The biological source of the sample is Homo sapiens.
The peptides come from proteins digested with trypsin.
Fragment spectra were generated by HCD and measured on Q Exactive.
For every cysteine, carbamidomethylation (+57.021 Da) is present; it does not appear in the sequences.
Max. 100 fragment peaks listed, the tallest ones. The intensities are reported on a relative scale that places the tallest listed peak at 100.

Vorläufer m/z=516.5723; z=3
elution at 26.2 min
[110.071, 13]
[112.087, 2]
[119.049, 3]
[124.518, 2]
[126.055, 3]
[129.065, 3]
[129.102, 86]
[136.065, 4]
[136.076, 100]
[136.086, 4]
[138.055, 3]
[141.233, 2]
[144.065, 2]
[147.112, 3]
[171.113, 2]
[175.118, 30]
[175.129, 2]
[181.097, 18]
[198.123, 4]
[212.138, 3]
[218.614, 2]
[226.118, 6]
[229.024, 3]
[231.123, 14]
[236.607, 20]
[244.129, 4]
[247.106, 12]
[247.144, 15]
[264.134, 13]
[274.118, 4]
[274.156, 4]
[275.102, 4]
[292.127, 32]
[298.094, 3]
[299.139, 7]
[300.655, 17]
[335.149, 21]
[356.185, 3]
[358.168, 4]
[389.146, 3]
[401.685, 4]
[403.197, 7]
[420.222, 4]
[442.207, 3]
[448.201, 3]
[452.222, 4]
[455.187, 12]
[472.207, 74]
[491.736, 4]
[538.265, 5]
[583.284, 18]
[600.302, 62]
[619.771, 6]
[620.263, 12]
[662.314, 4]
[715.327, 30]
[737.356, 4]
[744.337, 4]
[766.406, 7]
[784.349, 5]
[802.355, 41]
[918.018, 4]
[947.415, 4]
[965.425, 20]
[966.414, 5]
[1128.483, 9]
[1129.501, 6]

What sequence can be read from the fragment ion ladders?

Neutral mass 1546.695 Da (precursor m/z 516.5723, 3+).

y series, reading in from the C-terminus, initial value water plus a proton (19.018):
y1 175.118: +156.100 = R
y2 335.149: +160.031 = C(+57.02)
y3 472.207: +137.058 = H
y4 600.302: +128.095 = K
y5 715.327: +115.025 = a mass that would fit D
y6 802.355: +87.028 = S
y7 965.425: +163.070 = Y
y8 1128.483: +163.058 = Y
Subtract the last y ion from the whole peptide (MH+): 419.22 = a gap that this step does not resolve

b series | from N-terminus | start H+ (1.007):
b 420.222: +419.215 = a gap that this step does not resolve
b 583.284: +163.062 = Y

Sequence with mass gaps: {419.215}YYS{115.025}KHCR.

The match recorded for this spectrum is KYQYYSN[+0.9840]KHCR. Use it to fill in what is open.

- KYQ: calculated 419.217, observed 419.215
- N[+0.9840]: calculated 115.027, observed 115.025
Its calculated mass is 1546.699 Da, and the precursor gives 1546.695.

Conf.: 0.99
Annotated peaks:
- 175.12: y1
- 335.15: y2
- 472.21: y3
- 236.61: y3^2
- 600.30: y4
- 300.66: y4^2
- 715.33: y5
- 358.17: y5^2
- 802.36: y6
- 401.69: y6^2
- 965.43: y7
- 1128.48: y8
- 420.22: b3
- 583.28: b4
- 455.19: y3-NH3
- 784.35: y6-H2O
- 947.42: y7-H2O
- 619.77: y9-H2O^2
- 620.26: y9-NH3^2
- 274.16: b2-H2O
- 403.20: b3-NH3
- 244.13: internal N[+0.9840]K
- 264.13: internal YQ-CO
- 292.13: internal YQ
- 298.09: internal HC
- 110.07: immonium H
- 112.09: immonium R-NH3
- 136.08: immonium Y